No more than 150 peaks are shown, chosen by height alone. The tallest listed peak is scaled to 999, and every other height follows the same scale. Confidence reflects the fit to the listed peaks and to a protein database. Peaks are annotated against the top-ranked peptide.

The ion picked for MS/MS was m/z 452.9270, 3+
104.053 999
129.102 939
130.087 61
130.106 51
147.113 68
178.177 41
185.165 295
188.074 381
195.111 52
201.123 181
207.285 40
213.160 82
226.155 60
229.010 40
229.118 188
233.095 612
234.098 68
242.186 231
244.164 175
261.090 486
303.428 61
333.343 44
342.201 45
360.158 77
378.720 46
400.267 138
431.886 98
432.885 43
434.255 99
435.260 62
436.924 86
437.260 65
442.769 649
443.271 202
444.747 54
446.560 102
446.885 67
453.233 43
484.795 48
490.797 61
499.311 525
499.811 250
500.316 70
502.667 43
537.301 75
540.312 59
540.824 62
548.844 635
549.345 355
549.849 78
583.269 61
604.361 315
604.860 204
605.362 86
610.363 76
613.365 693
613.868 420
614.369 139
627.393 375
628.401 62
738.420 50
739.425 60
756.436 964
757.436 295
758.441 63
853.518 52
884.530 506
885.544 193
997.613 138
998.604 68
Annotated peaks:
immonium M 104.053
y6 756.436
y1-H2O 129.102
y10++ 613.365
y7++ 442.769
y9++ 548.844
a2 233.095
y8++ 499.311
y7 884.530
b2 261.090
y10++ 13C 613.868
y5 627.393
y9++ 13C 549.345
y10-H2O++ 604.361
int(VL-CO) 185.165
y6 13C 757.436
y8++ 13C 499.811
int(LK) 242.186
y10-H2O++ 13C 604.860
y7++ 13C 443.271
int(EV) 229.118
int(EV-CO) 201.123
y2 244.164
y10++ 13C2 614.369
y3 400.267
y8 997.613
y7-NH3++ 434.255
y10-H2O++ 13C2 605.362
int(VL) 213.160
y9++ 13C2 549.849
b3 360.158
y5-NH3 610.363
y8++ 13C2 500.316
a2 13C 234.098
y1 147.113
y6 13C2 758.441
y5 13C 628.401
y1-NH3 130.087
y8-NH3++ 490.797
y2-H2O 226.155
y1-H2O 13C 130.106
y6-H2O 738.420
y6++ 378.720
int(EVL) 342.201
Rank 1: MEVLKEQVRPK
Est. probability: 0.99
Modifications: none
Calculated mass: 1355.7595 Da
Precursor mass error: -0.2 ppm
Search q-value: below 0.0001
Precursor neutral mass: 1355.759 Da
Order taken from the database: Q7-V8

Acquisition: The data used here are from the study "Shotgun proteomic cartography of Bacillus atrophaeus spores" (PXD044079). The sample was prepared from Bacillus atrophaeus ATCC 9372. The sample: strain: ATCC 9372; material: spores; extract: SDS-PAGE single band, trypsin digest. Digestion protease: trypsin. Run on Q Exactive HF.